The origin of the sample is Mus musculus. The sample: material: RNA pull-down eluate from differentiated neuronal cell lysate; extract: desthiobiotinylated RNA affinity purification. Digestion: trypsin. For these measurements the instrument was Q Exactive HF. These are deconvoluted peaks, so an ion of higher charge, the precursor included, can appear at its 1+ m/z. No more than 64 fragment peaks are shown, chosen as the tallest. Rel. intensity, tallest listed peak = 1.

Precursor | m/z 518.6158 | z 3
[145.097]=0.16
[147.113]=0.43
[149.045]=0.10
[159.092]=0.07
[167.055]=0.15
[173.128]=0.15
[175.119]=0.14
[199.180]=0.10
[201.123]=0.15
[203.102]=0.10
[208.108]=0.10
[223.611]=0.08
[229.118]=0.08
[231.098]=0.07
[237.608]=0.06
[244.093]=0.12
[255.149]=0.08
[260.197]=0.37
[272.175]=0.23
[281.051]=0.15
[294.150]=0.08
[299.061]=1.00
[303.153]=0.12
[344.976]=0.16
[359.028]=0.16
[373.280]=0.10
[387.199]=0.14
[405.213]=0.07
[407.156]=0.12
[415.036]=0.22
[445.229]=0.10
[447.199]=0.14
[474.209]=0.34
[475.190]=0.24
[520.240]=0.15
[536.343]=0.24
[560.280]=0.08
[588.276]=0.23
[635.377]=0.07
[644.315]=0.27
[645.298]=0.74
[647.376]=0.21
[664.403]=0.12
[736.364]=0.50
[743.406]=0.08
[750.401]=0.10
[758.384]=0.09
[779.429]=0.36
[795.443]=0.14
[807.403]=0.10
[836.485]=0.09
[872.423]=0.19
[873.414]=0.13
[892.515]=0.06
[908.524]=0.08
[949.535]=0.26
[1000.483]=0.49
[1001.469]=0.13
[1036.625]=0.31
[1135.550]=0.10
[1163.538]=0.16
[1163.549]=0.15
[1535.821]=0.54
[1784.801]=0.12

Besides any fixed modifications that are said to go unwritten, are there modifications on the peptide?
No, none to report.

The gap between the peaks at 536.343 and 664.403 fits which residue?
The separation is 128.060, consistent with glutamine (Q) at residue mass 128.059.

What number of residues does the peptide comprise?
The peptide has 13 residues.

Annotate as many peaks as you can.
147.113 y1; 260.197 y2; 373.280 y3; 536.343 y4; 664.403 y5; 779.429 y6; 892.515 y7; 949.535 y8; 303.153 b5²⁺; 647.376 y5-NH3; 208.108 b2-H2O; 474.209 b4-H2O; 475.190 b4-NH3; 237.608 b4-H2O²⁺; 588.276 b5-NH3; 294.150 b5-H2O²⁺; 644.315 b6-H2O; 645.298 b6-NH3; 758.384 b7-NH3; 872.423 b8-H2O; 873.414 b8-NH3; 1000.483 b9-H2O; 1001.469 b9-NH3; 1163.549 b10-H2O; 201.123 int(LD-CO); 229.118 int(LD); 244.093 int(DQ); 405.213 int(QYI); 407.156 int(DQY); 520.240 int(LDQY)

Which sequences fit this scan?
QPEHLGLDQYIIK
Est. probability: 99%
Runners-up: n/a

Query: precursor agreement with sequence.
A theoretical m/z of 518.6156 puts the error at +0.4 ppm.

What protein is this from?
Calcium uptake protein 1, mitochondrial (Micu1, Q8VCX5), residues 164 to 176.

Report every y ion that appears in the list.
y1, y2, y3, y4, y5, y6, y7 and y8.